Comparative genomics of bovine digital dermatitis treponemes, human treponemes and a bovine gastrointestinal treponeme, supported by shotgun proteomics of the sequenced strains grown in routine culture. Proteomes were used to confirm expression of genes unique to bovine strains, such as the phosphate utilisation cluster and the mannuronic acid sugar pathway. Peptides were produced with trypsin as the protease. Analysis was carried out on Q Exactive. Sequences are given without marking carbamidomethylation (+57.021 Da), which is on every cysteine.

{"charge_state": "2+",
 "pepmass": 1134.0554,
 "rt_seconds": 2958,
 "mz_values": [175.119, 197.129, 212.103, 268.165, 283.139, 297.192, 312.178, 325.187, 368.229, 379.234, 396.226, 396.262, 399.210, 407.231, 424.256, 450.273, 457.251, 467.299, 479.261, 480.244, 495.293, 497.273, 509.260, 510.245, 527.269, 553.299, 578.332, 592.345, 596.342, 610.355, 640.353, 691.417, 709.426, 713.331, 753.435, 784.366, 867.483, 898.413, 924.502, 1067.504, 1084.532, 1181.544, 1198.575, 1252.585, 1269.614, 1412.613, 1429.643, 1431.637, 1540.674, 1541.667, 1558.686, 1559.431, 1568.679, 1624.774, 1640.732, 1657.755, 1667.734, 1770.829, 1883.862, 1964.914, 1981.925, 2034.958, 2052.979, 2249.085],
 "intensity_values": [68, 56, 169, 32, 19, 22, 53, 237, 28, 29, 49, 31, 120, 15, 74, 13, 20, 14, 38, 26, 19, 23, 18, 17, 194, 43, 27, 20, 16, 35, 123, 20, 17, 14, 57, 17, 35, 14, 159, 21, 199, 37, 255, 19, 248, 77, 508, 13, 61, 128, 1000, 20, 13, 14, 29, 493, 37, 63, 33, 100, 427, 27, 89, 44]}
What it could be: {"LTAPNLVECANCGNLIQSHR": "99%"}
Molecular formula: C93H155N31O31S2; Calculated mass: 2266.0947 Da; Precursor mass error: +0.7 ppm; Matched intensity: 93%; Cleavages seen: 17 of 19; Protein match: Large ribosomal subunit protein bL32 (rpmF, A0AAE6IUA6); Measured neutral mass: 2266.096 Da; Order not fixed by the main ion series: L1-T2, P4-N5
Matched peaks:
  175.12 y1
  312.18 y2
  399.21 y3
  527.27 y4
  640.35 y5
  753.44 y6
  867.48 y7
  924.50 y8
  1084.53 y9
  1198.58 y10
  1269.61 y11
  1429.64 y12
  1558.69 y13
  1657.76 y14
  1770.83 y15
  1981.93 y17
  2052.98 y18
  497.27 b5
  610.36 b6
  709.43 b7
  509.26 y4-H2O
  510.25 y4-NH3
  1067.50 y9-NH3
  1181.54 y10-NH3
  1252.59 y11-NH3
  1412.61 y12-NH3
  1540.67 y13-H2O
  1541.67 y13-NH3
  1640.73 y14-NH3
  1964.91 y17-NH3
  2034.96 y18-H2O
  197.13 b2-H2O
  268.17 b3-H2O
  479.26 b5-H2O
  480.24 b5-NH3
  592.35 b6-H2O
  691.42 b7-H2O
  212.10 int PN
  283.14 int APN
  325.19 int PNL
  396.23 int APNL
  424.26 int PNLV
  553.30 int PNLVE
  713.33 int PNLVEC